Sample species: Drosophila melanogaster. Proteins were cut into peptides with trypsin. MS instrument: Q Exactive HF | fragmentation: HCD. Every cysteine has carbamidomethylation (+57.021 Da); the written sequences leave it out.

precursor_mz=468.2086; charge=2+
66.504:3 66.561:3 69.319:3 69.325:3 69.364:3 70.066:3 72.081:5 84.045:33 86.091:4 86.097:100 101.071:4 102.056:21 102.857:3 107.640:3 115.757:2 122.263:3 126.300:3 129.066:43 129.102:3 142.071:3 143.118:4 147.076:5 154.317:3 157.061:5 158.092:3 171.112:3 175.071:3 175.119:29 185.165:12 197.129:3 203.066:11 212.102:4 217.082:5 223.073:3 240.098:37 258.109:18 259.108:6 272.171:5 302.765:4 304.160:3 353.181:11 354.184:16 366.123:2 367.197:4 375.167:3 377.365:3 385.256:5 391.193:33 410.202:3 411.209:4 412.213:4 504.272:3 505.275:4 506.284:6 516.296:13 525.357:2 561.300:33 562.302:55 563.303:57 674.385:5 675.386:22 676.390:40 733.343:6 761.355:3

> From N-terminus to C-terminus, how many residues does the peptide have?
Residue count: 8.

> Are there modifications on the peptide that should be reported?
Nope.

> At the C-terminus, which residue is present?
Arginine, R.

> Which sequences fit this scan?
SDGCMLPR (prob. 98%)

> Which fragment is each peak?
y1 175.119, y2 272.171, y3 385.256, y4 516.296, y6 733.343, b2 203.066, y1-NH3 158.092, a2 175.071, P immonium 70.066, L/I immonium 86.097